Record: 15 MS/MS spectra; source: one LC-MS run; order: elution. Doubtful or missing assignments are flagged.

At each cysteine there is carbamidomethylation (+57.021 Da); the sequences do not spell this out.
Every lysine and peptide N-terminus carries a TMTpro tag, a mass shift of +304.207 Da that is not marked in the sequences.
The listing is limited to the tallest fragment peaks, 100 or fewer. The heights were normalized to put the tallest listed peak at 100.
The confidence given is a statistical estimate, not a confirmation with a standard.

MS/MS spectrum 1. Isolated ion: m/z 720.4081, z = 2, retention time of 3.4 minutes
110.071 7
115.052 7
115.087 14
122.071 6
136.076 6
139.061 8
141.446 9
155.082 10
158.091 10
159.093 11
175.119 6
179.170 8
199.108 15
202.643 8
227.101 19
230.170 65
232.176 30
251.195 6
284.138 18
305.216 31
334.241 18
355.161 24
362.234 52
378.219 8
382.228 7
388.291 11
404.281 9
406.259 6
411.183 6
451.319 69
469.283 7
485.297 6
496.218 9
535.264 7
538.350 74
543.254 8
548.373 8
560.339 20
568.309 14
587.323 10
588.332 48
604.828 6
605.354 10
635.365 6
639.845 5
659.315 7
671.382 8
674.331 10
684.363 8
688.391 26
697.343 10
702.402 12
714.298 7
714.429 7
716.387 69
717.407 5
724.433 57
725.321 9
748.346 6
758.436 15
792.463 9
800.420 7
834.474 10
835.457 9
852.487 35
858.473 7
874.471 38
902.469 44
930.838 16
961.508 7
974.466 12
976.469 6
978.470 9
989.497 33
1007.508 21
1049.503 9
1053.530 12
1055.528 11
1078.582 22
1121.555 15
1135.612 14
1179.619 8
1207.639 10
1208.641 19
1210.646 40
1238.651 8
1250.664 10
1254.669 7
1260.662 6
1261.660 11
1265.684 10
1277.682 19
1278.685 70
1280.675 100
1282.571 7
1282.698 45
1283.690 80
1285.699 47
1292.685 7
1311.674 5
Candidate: GPEQWSK - 95%
Ion assignments:
  538.350 y2
  716.387 b4
  451.319 y1
  724.433 y3
  362.234 b1
  588.332 b3
  902.469 b5
  874.471 a5
  852.487 y4
  989.497 b6
  305.216 whole tag
  688.391 a4
  355.161 PEQ internal
  1078.582 y6
  560.339 a3
  334.241 a1
  159.093 imm W
  834.474 y4-H2O
  835.457 y4-NH3
  961.508 a6

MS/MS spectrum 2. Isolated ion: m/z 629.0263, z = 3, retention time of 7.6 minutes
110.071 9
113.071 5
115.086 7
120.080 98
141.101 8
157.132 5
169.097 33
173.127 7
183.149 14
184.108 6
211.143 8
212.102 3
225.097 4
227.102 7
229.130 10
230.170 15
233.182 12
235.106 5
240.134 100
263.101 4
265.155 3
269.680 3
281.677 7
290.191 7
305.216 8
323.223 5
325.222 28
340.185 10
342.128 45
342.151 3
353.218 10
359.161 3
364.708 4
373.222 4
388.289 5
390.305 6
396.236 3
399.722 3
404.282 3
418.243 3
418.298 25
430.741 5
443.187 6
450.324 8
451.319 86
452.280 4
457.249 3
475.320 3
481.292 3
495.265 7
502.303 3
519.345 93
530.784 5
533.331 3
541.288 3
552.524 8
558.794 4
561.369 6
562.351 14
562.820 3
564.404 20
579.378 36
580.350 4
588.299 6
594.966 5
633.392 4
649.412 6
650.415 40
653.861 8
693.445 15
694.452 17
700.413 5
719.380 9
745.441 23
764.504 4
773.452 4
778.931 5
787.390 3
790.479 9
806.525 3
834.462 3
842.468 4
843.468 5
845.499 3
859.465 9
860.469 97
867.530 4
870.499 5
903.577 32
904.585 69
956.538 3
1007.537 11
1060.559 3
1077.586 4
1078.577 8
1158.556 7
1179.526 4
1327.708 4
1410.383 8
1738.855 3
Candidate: LTPEDFARAQK at M+1 - 90%
Ion assignments:
  120.080 imm F
  860.469 b5
  519.345 b2
  451.319 y1
  342.128 PED internal
  650.415 y3
  579.378 y2
  418.298 b1
  745.441 b4
  562.351 y2-NH3
  1007.537 b6
  1078.577 b7
  305.216 whole tag
  290.191 y2++
  281.677 y2-NH3++
  227.102 PE internal
  390.305 a1
  561.369 y2-H2O
  235.106 DF-CO internal
  633.392 y3-NH3
  263.101 DF internal
  1060.559 b7-H2O

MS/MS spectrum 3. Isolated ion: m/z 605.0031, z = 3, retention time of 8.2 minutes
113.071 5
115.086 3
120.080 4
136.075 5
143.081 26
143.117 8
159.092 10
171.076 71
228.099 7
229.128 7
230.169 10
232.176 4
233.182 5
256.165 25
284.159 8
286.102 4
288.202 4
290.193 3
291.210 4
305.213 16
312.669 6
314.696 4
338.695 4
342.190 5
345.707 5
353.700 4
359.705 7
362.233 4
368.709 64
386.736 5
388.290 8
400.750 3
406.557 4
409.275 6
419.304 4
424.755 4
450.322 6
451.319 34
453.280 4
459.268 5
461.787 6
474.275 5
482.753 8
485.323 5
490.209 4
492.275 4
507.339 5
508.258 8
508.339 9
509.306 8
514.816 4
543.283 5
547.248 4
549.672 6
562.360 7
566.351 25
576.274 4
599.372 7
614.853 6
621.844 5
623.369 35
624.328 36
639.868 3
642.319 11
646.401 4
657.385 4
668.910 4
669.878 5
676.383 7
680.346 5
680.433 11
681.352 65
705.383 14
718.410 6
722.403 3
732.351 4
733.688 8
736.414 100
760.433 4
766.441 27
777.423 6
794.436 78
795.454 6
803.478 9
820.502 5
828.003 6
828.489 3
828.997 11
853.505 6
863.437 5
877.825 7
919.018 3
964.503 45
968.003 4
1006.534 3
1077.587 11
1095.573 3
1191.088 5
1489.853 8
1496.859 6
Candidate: GFDGLP[Oxidation]GLP[Oxidation]GDK - 75%; else none of these - 25%
Ion assignments:
  736.414 y4
  794.436 b5
  171.076 P[Oxidation]G internal
  681.352 b4
  368.709 y4++
  964.503 b7
  624.328 b3
  623.369 y3
  451.319 y1
  766.441 a5
  143.081 P[Oxidation]G-CO internal
  566.351 y2
  305.213 whole tag
  1077.587 b8
  509.306 b2
  284.159 GLP[Oxidation] internal
  359.705 y4-H2O++
  718.410 y4-H2O
  286.102 P[Oxidation]GD internal
  362.233 b1
  120.080 imm F

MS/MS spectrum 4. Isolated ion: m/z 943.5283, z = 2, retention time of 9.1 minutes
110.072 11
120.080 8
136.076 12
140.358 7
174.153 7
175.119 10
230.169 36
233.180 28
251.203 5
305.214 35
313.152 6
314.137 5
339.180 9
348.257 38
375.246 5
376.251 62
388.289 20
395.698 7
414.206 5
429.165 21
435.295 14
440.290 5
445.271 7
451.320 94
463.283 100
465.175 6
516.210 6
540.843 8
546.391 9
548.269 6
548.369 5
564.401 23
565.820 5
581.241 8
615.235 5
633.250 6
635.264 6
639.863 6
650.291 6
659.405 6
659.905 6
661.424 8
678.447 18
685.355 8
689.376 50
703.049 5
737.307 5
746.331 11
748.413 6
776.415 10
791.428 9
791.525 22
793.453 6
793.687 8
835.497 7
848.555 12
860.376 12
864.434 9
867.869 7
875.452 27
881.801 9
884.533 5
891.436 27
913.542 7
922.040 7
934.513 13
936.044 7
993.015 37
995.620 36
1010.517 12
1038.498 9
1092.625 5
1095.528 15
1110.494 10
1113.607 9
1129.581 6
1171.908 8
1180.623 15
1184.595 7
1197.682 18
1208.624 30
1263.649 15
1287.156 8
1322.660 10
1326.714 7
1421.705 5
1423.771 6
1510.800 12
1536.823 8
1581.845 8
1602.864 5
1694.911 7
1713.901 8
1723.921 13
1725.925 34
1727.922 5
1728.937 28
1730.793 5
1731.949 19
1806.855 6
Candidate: ASPESDFGINLK - 99%
Ion assignments:
  463.283 b2
  451.320 y1
  376.251 b1
  689.376 b4
  348.257 a1
  995.620 y6
  305.214 whole tag
  1208.624 b9
  891.436 b6
  564.401 y2
  791.525 y4
  678.447 y3
  1197.682 y8
  1180.623 a9
  1095.528 b8
  435.295 a2
  934.513 precursor-H2O++
  1010.517 a7
  848.555 y5
  1510.800 y11
  1322.660 b10
  776.415 b5
  546.391 y2-H2O
  1038.498 b7
  661.424 y3-NH3
  120.080 imm F
  445.271 b2-H2O
  1326.714 y9
  633.250 PESDFG internal
  748.413 a5
  1423.771 y10
  314.137 SPE internal
  1092.625 y7-H2O

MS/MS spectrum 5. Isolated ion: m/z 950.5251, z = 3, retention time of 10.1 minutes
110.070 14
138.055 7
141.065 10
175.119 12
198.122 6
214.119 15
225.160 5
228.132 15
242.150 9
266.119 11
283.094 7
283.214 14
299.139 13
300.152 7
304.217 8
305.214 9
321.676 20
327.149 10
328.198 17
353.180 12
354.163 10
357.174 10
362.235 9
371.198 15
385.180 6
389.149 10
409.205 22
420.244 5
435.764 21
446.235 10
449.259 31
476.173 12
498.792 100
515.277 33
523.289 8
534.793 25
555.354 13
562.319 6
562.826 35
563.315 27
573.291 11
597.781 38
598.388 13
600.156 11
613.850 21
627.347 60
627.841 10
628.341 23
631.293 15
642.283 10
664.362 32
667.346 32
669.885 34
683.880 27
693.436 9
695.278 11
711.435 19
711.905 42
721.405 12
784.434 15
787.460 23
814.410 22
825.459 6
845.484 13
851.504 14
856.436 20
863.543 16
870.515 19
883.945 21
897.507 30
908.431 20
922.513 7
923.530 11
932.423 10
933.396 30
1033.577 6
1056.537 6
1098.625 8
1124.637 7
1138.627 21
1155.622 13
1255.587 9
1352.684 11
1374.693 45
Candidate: EGHVGLVQELLGRGSSVDSATK at M+2 - 30%; else EGHVGLVQ[Deamidated]ELLGRGSSVDSATK at M+1 - 15%; else none of these - 55%
The 1 Da shift has two readings: isotope or deamidation.
Ion assignments, taking the likeliest candidate:
  498.792 b7++
  627.347 b9++
  562.826 b8++
  449.259 b6++
  897.507 b6
  683.880 b10++
  628.341 b3
  784.434 b5
  110.070 imm H
  1155.622 y9
  357.174 VQE internal
  305.214 whole tag
  1124.637 b8
  825.459 y5

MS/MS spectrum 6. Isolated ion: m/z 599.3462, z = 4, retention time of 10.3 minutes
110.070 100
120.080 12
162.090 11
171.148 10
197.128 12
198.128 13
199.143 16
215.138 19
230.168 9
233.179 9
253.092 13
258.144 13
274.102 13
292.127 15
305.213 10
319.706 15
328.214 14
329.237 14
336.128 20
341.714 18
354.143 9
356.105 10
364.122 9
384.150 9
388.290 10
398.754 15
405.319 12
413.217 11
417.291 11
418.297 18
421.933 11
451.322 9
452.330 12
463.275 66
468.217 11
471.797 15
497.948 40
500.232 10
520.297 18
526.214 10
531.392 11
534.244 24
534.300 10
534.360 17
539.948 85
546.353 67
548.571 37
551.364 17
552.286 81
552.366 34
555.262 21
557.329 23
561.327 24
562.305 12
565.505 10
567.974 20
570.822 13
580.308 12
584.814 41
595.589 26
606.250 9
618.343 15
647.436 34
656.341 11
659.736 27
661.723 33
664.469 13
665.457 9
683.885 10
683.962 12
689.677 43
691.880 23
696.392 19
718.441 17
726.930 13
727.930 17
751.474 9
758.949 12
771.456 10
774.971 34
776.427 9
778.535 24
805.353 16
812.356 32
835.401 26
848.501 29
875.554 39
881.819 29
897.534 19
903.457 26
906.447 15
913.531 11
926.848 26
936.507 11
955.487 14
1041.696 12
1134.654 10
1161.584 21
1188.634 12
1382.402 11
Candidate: no reliable match

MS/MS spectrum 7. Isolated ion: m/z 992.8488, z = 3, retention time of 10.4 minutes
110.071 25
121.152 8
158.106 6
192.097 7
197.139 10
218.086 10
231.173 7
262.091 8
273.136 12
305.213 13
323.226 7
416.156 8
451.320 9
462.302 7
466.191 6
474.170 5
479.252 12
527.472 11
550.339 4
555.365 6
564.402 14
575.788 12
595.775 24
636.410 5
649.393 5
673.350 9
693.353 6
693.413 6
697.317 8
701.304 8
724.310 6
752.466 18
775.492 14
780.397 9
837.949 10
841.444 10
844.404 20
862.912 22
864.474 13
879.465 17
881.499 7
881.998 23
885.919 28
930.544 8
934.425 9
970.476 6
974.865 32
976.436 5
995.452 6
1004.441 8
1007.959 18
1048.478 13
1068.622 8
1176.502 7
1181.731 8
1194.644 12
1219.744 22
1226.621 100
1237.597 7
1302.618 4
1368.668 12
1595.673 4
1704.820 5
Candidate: LCDEQLSSQSHYDFGLRALK at M+1 - 40%; else LCDEQLSSQ[Deamidated]SHYDFGLRALK - 20%; else none of these - 40%
The 1 Da shift has two readings: isotope or deamidation.
Ion assignments, taking the likeliest candidate:
  110.071 imm H
  1007.959 b14++
  564.402 y2
  305.213 whole tag
  934.425 b13++
  451.320 y1
  1237.597 b8
  693.353 b3
  550.339 a2

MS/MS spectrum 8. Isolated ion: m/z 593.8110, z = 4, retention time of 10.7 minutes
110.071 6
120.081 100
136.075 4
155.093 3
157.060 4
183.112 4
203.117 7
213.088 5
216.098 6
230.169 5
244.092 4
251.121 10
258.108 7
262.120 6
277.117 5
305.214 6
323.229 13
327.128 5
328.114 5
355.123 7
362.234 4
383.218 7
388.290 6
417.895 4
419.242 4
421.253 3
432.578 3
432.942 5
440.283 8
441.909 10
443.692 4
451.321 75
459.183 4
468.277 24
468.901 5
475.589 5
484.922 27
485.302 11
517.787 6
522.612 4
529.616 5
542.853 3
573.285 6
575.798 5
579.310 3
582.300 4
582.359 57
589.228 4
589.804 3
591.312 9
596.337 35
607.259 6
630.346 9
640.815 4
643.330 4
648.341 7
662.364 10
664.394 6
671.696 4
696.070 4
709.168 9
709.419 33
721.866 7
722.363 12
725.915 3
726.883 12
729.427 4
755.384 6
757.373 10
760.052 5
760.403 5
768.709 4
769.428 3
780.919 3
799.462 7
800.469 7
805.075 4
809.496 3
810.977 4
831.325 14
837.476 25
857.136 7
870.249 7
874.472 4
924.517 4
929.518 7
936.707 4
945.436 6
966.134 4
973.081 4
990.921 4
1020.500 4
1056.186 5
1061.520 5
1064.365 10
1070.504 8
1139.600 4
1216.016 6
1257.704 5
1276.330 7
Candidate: YQLQSQENFEAFMK at M+1 - 99%
Ion assignments:
  120.081 imm F
  451.321 y1
  582.359 y2
  596.337 b2
  709.419 b3
  837.476 b4
  468.277 b1
  440.283 a1
  258.108 QE internal
  929.518 y5
  800.469 y4
  262.120 NF internal
  216.098 QS internal
  305.214 whole tag
  277.117 FE internal
  729.427 y3
  136.075 imm Y
  924.517 b5
  244.092 EN internal
  459.183 SQEN internal
  579.310 b2-NH3

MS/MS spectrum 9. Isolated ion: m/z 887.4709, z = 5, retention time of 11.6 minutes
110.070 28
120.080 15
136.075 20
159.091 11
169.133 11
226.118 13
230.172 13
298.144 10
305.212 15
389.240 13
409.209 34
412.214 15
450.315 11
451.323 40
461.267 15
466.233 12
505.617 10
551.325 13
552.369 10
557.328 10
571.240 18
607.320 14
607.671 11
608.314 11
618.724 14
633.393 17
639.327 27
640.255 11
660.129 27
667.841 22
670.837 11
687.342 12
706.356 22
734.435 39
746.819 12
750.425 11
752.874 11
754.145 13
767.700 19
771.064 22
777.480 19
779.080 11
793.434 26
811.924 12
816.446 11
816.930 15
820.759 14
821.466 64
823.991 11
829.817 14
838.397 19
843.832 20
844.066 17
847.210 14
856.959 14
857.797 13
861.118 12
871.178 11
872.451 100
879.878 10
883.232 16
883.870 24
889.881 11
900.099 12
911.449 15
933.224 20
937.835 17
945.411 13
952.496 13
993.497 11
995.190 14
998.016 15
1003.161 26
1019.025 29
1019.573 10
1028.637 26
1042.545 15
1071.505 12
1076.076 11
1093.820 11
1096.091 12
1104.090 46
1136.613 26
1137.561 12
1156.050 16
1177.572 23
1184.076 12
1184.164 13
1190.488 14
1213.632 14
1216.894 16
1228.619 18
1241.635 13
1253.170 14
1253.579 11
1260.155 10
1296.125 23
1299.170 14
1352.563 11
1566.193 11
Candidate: SIQTSPTEEGGVLTLPPVDGLPGRPPCPPGAESGPQTK at M+1 - 90%
Ion assignments:
  872.451 y23+++
  821.466 b5
  1104.090 y19++
  451.323 y1
  734.435 b4
  409.209 PPVD internal
  1019.025 y17++
  883.870 precursor-NH3^5
  777.480 y4
  571.240 PTEEGG internal
  633.393 b3
  461.267 y6++
  305.212 whole tag
  1299.170 y23-H2O++
  226.118 PGA internal
  389.240 y4++
  466.233 PPVDG internal
  552.369 y2
  1019.573 b7

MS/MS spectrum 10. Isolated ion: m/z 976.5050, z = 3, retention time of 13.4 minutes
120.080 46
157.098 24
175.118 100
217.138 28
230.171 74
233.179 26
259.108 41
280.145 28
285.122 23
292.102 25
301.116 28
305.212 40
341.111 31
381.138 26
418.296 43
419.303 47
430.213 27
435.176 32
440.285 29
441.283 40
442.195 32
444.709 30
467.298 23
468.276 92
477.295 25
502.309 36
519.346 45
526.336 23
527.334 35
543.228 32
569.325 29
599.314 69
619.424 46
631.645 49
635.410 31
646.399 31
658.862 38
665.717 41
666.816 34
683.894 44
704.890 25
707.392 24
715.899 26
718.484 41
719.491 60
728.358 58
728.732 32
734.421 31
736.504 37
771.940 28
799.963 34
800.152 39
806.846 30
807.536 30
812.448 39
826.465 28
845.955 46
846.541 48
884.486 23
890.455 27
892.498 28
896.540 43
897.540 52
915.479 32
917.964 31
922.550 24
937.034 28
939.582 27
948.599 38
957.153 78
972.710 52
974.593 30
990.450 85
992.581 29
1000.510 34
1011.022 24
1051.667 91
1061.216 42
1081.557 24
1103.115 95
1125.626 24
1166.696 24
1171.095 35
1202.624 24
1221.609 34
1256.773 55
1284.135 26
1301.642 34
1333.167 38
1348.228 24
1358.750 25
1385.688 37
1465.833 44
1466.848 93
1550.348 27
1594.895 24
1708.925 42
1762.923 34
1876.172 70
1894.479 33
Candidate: YMEFDLNNEGEIDLMSLKR at M+2 - 98%
Ion assignments:
  175.118 y1
  1466.848 y10 iso1
  468.276 b1
  1051.667 y6
  990.450 b5
  599.314 b2
  728.358 b3
  120.080 imm F
  845.955 y12-H2O++
  1465.833 y10
  1708.925 y12
  305.212 whole tag
  807.536 y4
  440.285 a1
  301.116 NEG internal
  1166.696 y7
  1594.895 y11
  526.336 y6++

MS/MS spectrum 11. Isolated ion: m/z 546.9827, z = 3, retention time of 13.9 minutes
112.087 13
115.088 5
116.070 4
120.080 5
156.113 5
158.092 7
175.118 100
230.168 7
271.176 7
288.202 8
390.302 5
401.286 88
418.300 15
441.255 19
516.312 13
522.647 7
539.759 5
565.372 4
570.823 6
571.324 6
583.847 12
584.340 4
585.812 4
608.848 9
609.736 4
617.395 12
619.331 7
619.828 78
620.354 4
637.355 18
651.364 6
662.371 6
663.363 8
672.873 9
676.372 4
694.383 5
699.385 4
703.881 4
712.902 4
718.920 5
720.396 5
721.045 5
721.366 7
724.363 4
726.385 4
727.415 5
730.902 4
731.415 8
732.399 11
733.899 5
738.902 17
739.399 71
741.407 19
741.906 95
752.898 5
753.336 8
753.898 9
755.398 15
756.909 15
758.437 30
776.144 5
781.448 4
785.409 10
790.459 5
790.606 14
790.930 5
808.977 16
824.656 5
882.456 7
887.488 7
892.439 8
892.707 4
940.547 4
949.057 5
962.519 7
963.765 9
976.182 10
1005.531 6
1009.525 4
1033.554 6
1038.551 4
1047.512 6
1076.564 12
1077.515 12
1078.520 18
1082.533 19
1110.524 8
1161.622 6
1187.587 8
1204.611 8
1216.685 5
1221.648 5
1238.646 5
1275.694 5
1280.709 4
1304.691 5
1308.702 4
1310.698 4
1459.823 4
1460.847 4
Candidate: IQAIELEDLLR plus a sodium ion in place of a proton (+21.982 Da), site not determined - 90%
Ion assignments:
  175.118 y1
  401.286 y3
  758.437 y6
  741.407 y6-NH3
  418.300 b1
  516.312 y4
  112.087 imm R-NH3
  617.395 b3
  1076.564 y9-NH3
  1204.611 y10-NH3
  892.439 y7-NH3
  288.202 y2
  158.092 y1-NH3
  271.176 y2-NH3
  1221.648 y10
  1238.646 b8
  390.302 a1

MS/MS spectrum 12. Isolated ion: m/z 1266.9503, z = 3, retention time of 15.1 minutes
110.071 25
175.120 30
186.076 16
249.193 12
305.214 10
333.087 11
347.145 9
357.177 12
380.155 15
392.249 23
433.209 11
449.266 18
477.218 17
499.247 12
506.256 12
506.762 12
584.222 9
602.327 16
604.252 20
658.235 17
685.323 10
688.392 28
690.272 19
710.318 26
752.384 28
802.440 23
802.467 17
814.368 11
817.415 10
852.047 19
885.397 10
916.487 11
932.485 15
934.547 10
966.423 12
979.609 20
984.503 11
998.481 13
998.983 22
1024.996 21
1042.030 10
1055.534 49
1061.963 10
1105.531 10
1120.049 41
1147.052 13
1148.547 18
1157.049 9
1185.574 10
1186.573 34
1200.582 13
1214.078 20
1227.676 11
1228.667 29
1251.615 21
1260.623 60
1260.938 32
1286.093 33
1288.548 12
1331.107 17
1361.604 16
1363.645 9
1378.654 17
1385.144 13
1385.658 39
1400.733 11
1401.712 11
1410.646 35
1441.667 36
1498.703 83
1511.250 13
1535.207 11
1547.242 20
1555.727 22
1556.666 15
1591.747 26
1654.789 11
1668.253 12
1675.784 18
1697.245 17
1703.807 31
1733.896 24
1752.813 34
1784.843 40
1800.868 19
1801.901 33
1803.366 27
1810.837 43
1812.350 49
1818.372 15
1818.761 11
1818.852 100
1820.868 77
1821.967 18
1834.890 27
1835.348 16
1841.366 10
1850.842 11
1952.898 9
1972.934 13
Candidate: SGPAANPEWMRPFSYLECGDLAAGVEALAQER at M+2 - 50%; else none of these - 50%
Ion assignments:
  1260.623 precursor-NH3+++
  1784.843 y17-NH3
  1441.667 b24++
  1801.901 y17
  175.120 y1
  688.392 b5
  1803.366 b31-NH3++
  802.440 b6
  392.249 b1
  1555.727 b26++
  998.983 b15++ iso1
  1547.242 b26-NH3++
  1148.547 y21++
  449.266 b2
  1385.144 y24++
  998.481 b15++
  1227.676 y12
  305.214 whole tag

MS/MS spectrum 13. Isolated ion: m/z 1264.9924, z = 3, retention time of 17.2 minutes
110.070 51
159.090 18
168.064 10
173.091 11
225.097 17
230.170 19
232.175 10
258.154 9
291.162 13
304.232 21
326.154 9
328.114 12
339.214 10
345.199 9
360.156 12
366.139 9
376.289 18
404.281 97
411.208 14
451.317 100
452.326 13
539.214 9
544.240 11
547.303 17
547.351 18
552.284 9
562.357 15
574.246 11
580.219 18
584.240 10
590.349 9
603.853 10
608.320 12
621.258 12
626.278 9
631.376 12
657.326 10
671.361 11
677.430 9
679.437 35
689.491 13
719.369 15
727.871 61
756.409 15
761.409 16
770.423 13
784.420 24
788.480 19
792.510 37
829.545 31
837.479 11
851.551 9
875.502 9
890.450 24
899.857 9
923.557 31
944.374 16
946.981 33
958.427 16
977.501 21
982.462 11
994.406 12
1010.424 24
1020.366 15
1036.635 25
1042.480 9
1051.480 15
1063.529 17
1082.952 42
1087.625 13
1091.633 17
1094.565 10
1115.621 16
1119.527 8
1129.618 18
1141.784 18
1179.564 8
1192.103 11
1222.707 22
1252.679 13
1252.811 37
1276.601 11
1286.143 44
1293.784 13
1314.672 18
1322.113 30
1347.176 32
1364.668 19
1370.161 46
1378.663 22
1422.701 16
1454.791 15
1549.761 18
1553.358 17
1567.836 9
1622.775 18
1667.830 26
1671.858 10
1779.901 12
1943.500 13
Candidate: VPVSEGLEHSDLPDGTGEFLDAWLMLVEK at M+1 - 90%
Ion assignments:
  451.317 y1
  404.281 b1
  727.871 b11++
  110.070 imm H
  792.510 y4
  679.437 y3
  923.557 y5
  1036.635 y6
  784.420 b12++
  890.450 b14++
  1378.663 b23++
  1222.707 y7
  159.090 imm W
  376.289 a1
  1115.621 b8
  562.357 y2-H2O
  1087.625 a8
  1252.679 b9
  1779.901 b14
  1567.836 b12

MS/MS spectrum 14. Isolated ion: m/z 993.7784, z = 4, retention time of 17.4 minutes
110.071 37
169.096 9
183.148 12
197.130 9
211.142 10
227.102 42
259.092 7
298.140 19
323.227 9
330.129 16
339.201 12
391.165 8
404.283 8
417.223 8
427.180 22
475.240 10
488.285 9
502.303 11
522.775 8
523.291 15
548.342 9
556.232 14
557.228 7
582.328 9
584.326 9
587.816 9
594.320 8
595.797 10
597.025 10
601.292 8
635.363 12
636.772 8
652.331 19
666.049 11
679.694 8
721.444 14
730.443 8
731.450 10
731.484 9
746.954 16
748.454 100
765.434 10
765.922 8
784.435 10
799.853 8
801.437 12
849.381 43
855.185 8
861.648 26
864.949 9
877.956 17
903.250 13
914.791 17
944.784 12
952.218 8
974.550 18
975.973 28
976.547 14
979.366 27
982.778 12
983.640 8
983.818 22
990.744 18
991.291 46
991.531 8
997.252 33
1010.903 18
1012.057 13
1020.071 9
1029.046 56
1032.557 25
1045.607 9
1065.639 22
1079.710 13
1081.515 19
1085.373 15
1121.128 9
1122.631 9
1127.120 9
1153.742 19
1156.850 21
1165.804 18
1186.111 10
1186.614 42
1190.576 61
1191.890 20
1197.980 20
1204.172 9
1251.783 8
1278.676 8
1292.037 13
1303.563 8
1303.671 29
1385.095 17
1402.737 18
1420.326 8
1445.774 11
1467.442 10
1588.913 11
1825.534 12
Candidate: ATASLPEAEELIAPGTPIQFDIVLPATEFLDQNR at M+1 - 90%
Ion assignments:
  748.454 b5
  1190.576 y10
  1186.614 y21++ iso1
  1303.671 b10
  652.331 y11++
  974.550 b7
  1402.737 y12
  635.363 b4
  1186.111 y21++
  731.450 b5-H2O iso1
  595.797 y10++
  548.342 b3
  417.223 y3
  730.443 b5-H2O

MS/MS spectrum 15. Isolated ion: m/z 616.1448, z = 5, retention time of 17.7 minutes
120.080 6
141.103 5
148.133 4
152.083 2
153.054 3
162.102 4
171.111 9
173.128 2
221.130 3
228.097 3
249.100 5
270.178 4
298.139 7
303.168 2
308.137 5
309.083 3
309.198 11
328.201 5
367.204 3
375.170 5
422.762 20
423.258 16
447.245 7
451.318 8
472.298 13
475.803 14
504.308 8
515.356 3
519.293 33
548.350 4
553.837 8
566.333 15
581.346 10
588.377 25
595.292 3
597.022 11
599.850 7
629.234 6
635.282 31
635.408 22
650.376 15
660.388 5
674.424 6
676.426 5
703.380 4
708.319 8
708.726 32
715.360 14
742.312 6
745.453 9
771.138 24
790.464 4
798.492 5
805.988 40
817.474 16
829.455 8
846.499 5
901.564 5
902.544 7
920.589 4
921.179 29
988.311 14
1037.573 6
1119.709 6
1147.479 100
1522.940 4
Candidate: AQLGAVVAVASSFFCASLFSAVHK at M+1 - 90%
Ion assignments:
  588.377 y2
  423.258 y5++
  745.453 b5
  504.308 b2
  451.318 y1
  120.080 imm F
  703.380 y10-H2O++

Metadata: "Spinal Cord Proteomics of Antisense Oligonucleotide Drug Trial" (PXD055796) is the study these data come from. Species: Homo sapiens. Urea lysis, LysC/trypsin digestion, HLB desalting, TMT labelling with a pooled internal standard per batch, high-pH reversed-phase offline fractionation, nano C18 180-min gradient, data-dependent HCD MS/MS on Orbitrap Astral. Sample details: run type: fraction series; material: spinal cord tissue; extract: high-pH reversed-phase peptide fraction; fraction: 86. The enzyme used for digestion was trypsin. Mass spectrometer: Orbitrap Astral. Fragmentation method: HCD.